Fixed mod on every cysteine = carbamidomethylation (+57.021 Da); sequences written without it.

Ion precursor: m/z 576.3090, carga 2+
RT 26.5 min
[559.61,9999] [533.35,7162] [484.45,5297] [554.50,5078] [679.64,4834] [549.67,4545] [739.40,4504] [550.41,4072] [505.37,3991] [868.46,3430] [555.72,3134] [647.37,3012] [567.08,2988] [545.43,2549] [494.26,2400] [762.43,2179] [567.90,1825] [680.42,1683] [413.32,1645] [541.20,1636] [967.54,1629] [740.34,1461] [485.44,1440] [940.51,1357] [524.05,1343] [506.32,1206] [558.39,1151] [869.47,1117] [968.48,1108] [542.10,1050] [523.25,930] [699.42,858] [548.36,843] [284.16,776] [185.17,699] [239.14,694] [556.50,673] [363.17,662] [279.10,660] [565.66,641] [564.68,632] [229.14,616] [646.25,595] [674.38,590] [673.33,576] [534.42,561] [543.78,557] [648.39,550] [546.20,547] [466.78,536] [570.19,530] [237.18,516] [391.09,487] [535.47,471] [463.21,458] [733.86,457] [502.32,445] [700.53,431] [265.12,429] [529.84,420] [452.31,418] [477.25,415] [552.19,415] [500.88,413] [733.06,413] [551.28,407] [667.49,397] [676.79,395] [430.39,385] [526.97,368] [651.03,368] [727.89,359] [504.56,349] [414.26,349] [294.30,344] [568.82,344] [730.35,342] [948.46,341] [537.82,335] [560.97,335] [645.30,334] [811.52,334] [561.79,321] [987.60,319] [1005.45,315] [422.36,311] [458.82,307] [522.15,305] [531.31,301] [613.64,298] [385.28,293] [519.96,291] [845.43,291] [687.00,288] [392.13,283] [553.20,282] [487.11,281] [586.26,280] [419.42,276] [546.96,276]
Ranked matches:
  LAVEYAPNFK (confident, 99%)
Modified residues: none | Formula: C55H82N12O15 | Calculated monoisotopic mass: 1150.6023 Da | Bonds covered: 6 of 9 | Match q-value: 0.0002
Assignments:
484.45 y8^2
739.40 y6
505.37 y4
868.46 y7
647.37 b6
413.32 b4
967.54 y8
740.34 y6 M+1
506.32 y4 M+1
558.39 b5-H2O or y5-H2O
869.47 y7 M+1
968.48 y8 M+1
548.36 a5
284.16 b3
185.17 b2
648.39 b6 M+1
414.26 b4 M+1
294.30 y2
987.60 b9-H2O
1005.45 b9
385.28 a4

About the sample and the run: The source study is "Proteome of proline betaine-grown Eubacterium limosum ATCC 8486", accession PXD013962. Species sampled: Eubacterium limosum. Sample conditions: strain: ATCC 8486; material: cells; medium: defined medium with 50 mM proline betaine; treatment: growth substrate proline betaine. The digestion used trypsin. Tandem mass spectra were obtained on Orbitrap Fusion. Low-resolution MS/MS; allow 0.5 m/z on fragment masses.